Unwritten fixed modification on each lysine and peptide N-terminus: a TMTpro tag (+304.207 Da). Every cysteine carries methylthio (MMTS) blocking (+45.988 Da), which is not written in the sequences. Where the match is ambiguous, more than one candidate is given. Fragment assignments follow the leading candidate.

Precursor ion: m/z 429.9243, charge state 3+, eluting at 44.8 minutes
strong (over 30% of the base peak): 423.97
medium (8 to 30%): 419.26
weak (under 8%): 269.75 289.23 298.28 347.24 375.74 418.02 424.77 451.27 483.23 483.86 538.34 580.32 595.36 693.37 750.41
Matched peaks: y2++ at 269.75, y3++ at 298.28, b4++ at 347.24, b5++ at 375.74, b6++ at 419.26, precursor-H2O+++ at 423.97, y1 at 451.27, y2 at 538.34, b3 at 580.32, y3 at 595.36, b4 at 693.37, b5 at 750.41
Possible peptides:
* MGSLGSK: 0.99
Modifications: only the fixed ones
Elemental formula: C43[13C]14H100N10[15N]4O16S
Calculated monoisotopic mass: 1286.7514 Da
Matched intensity: 94%
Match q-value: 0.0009
From protein: ADP-ribosylation factor-like protein 14 (ARL14, Q8N4G2)
Species: Homo sapiens
Stretches of unproven order: M1-S3

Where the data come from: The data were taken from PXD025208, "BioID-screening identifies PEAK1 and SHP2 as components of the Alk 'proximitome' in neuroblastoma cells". Taxon: Homo sapiens. Experimental condition: strain: neuroblastoma cell line expressing inducible ALK-BirA*; material: cells; extract: streptavidin pull-down of biotinylated proteins. Digestion of the proteins employed trypsin. How were the spectra acquired? On Orbitrap Fusion Lumos, using CID. Fragment m/z values are accurate only to about 0.5.